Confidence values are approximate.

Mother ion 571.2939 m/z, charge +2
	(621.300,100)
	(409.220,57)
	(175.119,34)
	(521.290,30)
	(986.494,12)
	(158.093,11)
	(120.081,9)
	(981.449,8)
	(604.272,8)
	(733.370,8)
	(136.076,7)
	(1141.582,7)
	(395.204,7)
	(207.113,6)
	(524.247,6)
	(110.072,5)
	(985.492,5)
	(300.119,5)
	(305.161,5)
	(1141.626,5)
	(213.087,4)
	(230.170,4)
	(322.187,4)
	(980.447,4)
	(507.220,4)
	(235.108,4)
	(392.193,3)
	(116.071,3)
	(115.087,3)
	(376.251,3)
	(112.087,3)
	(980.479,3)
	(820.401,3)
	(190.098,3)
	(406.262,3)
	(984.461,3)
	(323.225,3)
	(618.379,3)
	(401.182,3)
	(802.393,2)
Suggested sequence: [+304.2071]-TDPDSFR, 99%
Formula: C43[13C]7H77N11[15N]2O17 | Theoretical neutral mass: 1140.5736 Da | Error: -0.3 ppm | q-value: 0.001 | From protein: Leiomodin-3 (LMOD3, Q0VAK6) | Residues: 480-486 | Precursor neutral mass: 1140.573 Da | Order taken from the database: none
Identified fragments: y5 621.300; y3 409.220; y1 175.119; b2 521.290; y1-NH3 158.093; imm F 120.081; y5-NH3 604.272; b4 733.370; precursor 1141.582; int. SF-CO 207.113; y4 524.247; int. PDS 300.119; y2-NH3 305.161; int. DP 213.087; y2 322.187; y4-NH3 507.220; int. SF 235.108; y3-NH3 392.193; imm R-NH3 112.087; b5 820.401; b1 406.262; b5-H2O 802.393

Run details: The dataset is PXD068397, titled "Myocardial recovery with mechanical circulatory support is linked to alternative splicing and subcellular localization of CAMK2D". Sample: Homo sapiens. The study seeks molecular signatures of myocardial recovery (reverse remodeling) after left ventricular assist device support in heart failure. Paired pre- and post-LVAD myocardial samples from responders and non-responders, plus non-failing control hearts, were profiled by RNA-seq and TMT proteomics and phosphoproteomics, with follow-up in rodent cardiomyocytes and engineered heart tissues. The protease here was trypsin. Spectra from Q Exactive HF-X. Fragment m/z values are singly charged equivalents where a charge could be assigned, and as recorded otherwise.